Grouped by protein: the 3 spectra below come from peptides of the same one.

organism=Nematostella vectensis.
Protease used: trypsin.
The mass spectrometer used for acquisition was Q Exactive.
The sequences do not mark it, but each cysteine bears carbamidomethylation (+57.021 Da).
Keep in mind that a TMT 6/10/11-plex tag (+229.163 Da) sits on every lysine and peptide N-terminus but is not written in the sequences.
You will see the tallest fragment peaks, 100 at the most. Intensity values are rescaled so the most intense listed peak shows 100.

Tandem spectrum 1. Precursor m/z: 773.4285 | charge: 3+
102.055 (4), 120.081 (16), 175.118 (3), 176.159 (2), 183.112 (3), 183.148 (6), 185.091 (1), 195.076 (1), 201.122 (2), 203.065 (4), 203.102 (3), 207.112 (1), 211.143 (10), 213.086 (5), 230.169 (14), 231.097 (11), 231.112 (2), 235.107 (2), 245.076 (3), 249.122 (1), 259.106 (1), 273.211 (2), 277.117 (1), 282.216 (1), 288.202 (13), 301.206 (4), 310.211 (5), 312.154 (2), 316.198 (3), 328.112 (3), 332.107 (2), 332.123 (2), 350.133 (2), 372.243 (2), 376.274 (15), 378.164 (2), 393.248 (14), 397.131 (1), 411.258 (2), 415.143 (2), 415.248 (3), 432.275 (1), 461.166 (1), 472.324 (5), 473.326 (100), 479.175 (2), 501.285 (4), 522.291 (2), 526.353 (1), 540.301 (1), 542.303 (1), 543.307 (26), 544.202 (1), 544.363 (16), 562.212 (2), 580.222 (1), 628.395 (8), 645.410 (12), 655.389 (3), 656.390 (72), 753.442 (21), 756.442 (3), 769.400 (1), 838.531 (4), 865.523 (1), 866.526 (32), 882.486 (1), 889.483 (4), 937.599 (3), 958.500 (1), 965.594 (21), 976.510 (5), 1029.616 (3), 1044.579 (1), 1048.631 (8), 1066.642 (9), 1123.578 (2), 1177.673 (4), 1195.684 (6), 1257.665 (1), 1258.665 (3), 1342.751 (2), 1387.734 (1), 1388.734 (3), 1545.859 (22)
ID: ANQLPLVTEFSDETAPK
Est. probability: 0.99
Identified fragments:
immonium E	102.055
immonium F	120.081
internal-VT-H2O	183.112
internal-LP-CO	183.148
internal-VT	201.122
internal-SD	203.065
internal-TE-CO	203.102
internal-FS-CO	207.112
internal-LP	211.143
internal-TE-H2O	213.086
cleaved tag	230.169
internal-TE	231.097
internal-FS	235.107
internal-DE	245.076
internal-EF-CO	249.122
internal-EF-H2O	259.106
a(1)+	273.211
internal-EF	277.117
b(1)+	301.206
internal-PLV	310.211
internal-SDE	332.107
internal-FSD-H2O	332.123
internal-FSD	350.133
y(1)+	376.274
internal-TEF	378.164
internal-PLVT	411.258
b(2)+	415.248
y(2)+	473.326
internal-EFSD	479.175
y(3)-H2O+	526.353
internal-PLVTE	540.301
b(3)+	543.307
y(3)+	544.363
a(4)+	628.395
y(4)+	645.410
b(4)+	656.390
b(5)+	753.442
y(5)-H2O+	756.442
a(6)+	838.531
b(6)+	866.526
y(6)+	889.483
a(7)+	937.599
y(7)-H2O+	958.500
b(7)+	965.594
y(7)+	976.510
b(8)-H2O+	1048.631
b(8)+	1066.642
y(8)+	1123.578
b(9)-H2O+	1177.673
b(9)+	1195.684
b(10)+	1342.751

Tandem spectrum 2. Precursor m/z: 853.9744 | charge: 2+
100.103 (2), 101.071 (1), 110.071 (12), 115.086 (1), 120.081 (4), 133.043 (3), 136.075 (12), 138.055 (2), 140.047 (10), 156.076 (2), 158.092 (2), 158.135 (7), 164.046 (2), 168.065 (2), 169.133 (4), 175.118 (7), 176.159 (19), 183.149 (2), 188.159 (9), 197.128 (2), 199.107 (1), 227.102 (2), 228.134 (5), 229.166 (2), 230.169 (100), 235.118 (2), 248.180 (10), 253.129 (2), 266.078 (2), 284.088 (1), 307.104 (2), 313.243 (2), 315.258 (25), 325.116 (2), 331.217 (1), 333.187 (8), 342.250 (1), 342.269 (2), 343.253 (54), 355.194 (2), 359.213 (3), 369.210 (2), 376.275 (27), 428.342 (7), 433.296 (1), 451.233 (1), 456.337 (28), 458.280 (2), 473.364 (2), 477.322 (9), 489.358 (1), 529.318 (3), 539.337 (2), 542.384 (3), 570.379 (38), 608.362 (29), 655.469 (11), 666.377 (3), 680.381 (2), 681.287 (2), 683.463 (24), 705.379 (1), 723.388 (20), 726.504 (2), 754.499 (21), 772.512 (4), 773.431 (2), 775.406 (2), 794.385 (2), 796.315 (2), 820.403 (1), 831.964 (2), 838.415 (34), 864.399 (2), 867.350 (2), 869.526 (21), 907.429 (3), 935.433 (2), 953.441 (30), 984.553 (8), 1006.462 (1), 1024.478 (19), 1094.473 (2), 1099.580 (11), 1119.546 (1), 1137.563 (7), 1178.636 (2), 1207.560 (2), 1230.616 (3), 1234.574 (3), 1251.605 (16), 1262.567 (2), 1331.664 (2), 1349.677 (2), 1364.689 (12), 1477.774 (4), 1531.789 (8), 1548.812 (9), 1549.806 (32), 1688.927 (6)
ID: LINLADDDMTK
Est. probability: 0.99
Identified fragments:
internal-IN	228.134
cleaved tag	230.169
a(1)+	315.258
b(1)+	343.253
y(1)+	376.275
a(2)+	428.342
b(2)+	456.337
y(2)+	477.322
a(3)+	542.384
b(3)+	570.379
y(3)+	608.362
a(4)+	655.469
b(4)+	683.463
y(4)-H2O+	705.379
y(4)+	723.388
a(5)+	726.504
b(5)+	754.499
y(5)-H2O+	820.403
y(5)+	838.415
b(6)+	869.526
y(6)-H2O+	935.433
y(6)+	953.441
b(7)+	984.553
y(7)-H2O+	1006.462
y(7)+	1024.478
b(8)+	1099.580
y(8)-H2O+	1119.546
y(8)+	1137.563
b(9)+	1230.616
y(9)-NH3+	1234.574
y(9)+	1251.605
b(10)+	1331.664
y(10)+	1364.689

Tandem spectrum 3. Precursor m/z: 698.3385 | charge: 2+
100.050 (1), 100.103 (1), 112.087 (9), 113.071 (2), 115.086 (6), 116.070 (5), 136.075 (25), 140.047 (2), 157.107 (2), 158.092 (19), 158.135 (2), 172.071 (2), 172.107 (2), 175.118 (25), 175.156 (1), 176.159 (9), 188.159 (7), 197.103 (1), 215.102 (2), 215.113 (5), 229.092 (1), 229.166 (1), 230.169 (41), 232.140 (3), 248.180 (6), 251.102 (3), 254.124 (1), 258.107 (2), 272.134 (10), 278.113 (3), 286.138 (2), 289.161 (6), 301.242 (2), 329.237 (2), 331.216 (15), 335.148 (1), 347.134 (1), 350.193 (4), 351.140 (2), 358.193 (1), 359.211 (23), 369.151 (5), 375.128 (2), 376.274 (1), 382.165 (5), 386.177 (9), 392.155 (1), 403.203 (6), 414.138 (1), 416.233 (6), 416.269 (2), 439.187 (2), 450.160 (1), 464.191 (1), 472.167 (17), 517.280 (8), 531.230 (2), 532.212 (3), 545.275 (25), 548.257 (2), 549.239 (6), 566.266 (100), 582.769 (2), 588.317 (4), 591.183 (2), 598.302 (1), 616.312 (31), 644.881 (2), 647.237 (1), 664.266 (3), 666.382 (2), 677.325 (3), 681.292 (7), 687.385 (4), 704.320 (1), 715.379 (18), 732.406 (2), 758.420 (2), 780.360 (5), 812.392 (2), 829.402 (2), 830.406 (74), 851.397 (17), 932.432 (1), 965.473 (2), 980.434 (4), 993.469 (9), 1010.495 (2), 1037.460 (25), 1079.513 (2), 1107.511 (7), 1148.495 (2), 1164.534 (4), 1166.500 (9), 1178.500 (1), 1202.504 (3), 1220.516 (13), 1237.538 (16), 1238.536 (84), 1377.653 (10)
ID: EGEAVDYNGGR
Est. probability: 0.99
Identified fragments:
immonium R-NH3	112.087
immonium Y	136.075
y(1)-H2O+	157.107
y(1)-NH3+	158.092
internal-NG	172.071
y(1)+	175.118
internal-VD	215.102
y(2)-NH3+	215.113
internal-NGG	229.092
cleaved tag	230.169
y(2)+	232.140
internal-GEA	258.107
y(3)-NH3+	272.134
internal-YN	278.113
internal-AVD	286.138
y(3)+	289.161
a(1)+	331.216
b(1)+	359.211
y(4)-NH3+	386.177
internal-YNGG	392.155
y(4)+	403.203
b(2)+	416.233
internal-DYNG	450.160
a(3)+	517.280
b(3)+	545.275
y(5)-NH3+	549.239
y(5)+	566.266
a(4)+	588.317
b(4)-H2O+	598.302
b(4)+	616.312
y(6)-NH3+	664.266
y(6)+	681.292
a(5)+	687.385
b(5)+	715.379
y(7)+	780.360
b(6)-H2O+	812.392
b(6)+	830.406
y(8)+	851.397
a(7)+	965.473
y(9)+	980.434
b(7)+	993.469
y(10)+	1037.460
a(8)+	1079.513
b(8)+	1107.511
b(9)+	1164.534

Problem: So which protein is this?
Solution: Protein disulfide-isomerase (NEMVEDRAFT_v1g118540, A7SHH5).

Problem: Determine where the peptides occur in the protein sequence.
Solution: ANQLPLVTEFSDETAPK (227-243), LINLADDDMTK (313-323), EGEAVDYNGGR (446-456).

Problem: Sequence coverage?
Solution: Residues covered: 39; residues in the protein: 481; coverage: 8%.